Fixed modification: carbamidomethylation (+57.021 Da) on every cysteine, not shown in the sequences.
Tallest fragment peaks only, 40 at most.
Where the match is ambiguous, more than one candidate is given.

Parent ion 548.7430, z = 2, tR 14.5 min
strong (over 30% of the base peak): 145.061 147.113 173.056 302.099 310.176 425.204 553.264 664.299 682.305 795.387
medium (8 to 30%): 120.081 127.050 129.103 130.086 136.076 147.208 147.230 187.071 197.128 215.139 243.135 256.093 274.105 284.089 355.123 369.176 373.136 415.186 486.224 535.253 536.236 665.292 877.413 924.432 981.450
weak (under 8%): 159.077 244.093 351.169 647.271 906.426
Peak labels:
147.113 → y1
310.176 → y2
425.204 → y3
553.264 → y4
682.305 → y5
795.387 → y6
924.432 → y7
981.450 → y8
173.056 → b2
302.099 → b3
415.186 → b4
129.103 → y1-H2O
130.086 → y1-NH3
535.253 → y4-H2O
536.236 → y4-NH3
664.299 → y5-H2O
906.426 → y7-H2O
284.089 → b3-H2O
145.061 → a2
274.105 → a3
159.077 → int(GE-CO)
187.071 → int(GE)
215.139 → int(EL-CO)
243.135 → int(EL)
244.093 → int(QD)
355.123 → int(EQD-H2O)
373.136 → int(EQD)
136.076 → Imm-Y
Candidate: N[+0.9840]GELEQDYK (prob. 0.99)
Elemental formula: C46H69N11O20
Theoretical neutral mass: 1095.4720 Da
Bond coverage: 8 of 8
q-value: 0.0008
Observed mass: 1095.471 Da

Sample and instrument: The peptides result from digestion with trypsin. For these measurements the instrument was Orbitrap Fusion Lumos and fragmentation was done by HCD.